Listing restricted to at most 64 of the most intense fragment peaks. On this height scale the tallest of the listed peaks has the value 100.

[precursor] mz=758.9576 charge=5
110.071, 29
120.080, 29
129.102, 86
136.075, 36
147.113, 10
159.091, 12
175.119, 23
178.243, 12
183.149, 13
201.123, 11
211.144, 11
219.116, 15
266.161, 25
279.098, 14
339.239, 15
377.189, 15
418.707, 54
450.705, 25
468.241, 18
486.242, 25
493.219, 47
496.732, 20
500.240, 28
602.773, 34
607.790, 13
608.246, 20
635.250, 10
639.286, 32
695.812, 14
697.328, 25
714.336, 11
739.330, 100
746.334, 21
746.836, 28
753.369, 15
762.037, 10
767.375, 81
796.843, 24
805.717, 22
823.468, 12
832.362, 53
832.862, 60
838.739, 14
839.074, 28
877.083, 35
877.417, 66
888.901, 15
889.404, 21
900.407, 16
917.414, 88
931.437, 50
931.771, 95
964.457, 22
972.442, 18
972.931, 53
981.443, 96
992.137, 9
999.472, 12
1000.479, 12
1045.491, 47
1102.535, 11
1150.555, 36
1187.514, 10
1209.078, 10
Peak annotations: y_1 (175.12), y_4 (493.22), y_5 (608.25), y_8++ (496.73), y_10++ (602.77), y_11++ (695.81), y_12++ (739.33), y_13++ (796.84), y_14++ (832.36), y_15++ (888.90), y_16++ (917.41), y_17++ (981.44), y_18++ (1045.49), y_18+++ (697.33), y_20++ (1150.56), y_20+++ (767.38), y_21+++ (805.72), y_22+++ (838.74), y_23+++ (877.08), y_24+++ (931.44), y_25+++ (964.46), b_2 (266.16), b_6 (753.37), b_6++ (377.19), b_7 (900.41), b_7++ (450.71), b_8 (999.47), b_8++ (500.24), b_10++ (639.29), b_12++ (746.33), y_10-NH3 (1187.51), y_17-H2O++ (972.44), y_17-NH3++ (972.93), internal PL-CO (183.15), internal PL (211.14), internal YD (279.10), internal PLK (339.24), internal PNFEM(+15.99) (635.25), H immonium (110.07), F immonium (120.08), Y immonium (136.08), W immonium (159.09), b_12++ isotope (746.84), y_14++ isotope (832.86), y_22+++ isotope (839.07), y_23+++ isotope (877.42), y_15++ isotope (889.40), y_24+++ isotope (931.77), b_8 isotope (1000.48)
Sequence: HKPNFEM(+15.99)VYDVDPLKQGIADSWPDRLDDSC(+57.02)AR, 99%
Mods: oxidation on M7 and carbamidomethylation on C30
Elemental formula: C164H248N46O54S2
Mass error: +0.0 ppm
Intensity explained: 84%
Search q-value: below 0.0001

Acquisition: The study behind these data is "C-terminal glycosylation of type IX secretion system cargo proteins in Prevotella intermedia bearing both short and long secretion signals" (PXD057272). Organism: Prevotella intermedia ATCC 25611 = DSM 20706. Recorded for this sample: strain: ATCC 25611; medium: brain-heart infusion and tryptic soy broth with hemin, vitamin K and cysteine; time: 24 h growth. The enzyme used for digestion was trypsin. These spectra were measured on Orbitrap Fusion Lumos.